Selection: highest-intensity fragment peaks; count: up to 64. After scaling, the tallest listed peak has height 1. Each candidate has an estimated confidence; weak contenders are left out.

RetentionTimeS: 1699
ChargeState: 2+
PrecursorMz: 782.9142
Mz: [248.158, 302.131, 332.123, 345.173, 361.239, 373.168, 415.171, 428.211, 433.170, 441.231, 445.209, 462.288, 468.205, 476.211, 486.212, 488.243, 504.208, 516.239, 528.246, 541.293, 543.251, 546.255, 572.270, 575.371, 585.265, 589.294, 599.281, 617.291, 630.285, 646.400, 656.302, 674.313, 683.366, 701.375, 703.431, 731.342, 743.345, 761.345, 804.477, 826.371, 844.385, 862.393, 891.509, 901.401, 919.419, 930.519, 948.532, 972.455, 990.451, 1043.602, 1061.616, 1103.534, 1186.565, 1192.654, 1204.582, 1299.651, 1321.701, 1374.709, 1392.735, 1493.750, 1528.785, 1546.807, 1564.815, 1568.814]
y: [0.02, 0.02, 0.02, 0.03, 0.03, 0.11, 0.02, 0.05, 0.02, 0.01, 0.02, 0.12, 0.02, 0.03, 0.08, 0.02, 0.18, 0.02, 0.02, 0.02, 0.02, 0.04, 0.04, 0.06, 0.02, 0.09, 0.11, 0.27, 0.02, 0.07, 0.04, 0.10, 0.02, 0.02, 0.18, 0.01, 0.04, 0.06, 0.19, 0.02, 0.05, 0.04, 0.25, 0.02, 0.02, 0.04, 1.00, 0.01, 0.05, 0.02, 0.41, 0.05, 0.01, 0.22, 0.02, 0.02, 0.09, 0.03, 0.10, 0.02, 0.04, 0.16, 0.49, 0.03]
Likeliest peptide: ATAEMLGSTGAITITK
Estimated confidence: 99%
PTMs: none; Calculated mass: 1563.8178 Da; Precursor mass error: -2.5 ppm; Intensity explained: 85%; Cleavages seen: 13 of 15; Species: Periconia digitata; Neutral mass: 1563.814 Da
What each peak is: y2 248.158, y3 361.239, y4 462.288, y5 575.371, y7 703.431, y8 804.477, y9 891.509, y10 948.532, y11 1061.616, y12 1192.654, y13 1321.701, y14 1392.735, b4 373.168, b5 504.208, b6 617.291, b7 674.313, b8 761.345, b9 862.393, b10 919.419, b11 990.451, b12 1103.534, b13 1204.582, y10-H2O 930.519, y11-H2O 1043.602, y14-H2O 1374.709, b6-H2O 599.281, b7-H2O 656.302, b9-H2O 844.385, b10-H2O 901.401, b13-H2O 1186.565, b14-H2O 1299.651, a4 345.173, a5 476.211, a6 589.294, parent 1564.815, int TAE 302.131, int AEM 332.123, int TAEM 433.170, int AEML 445.209

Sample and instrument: The sample analysed here came from Periconia digitata. The sample: strain: Y3 (CNCM I-4278); material: mycelium. Protein digestion was performed with trypsin. Spectra were acquired on timsTOF Pro.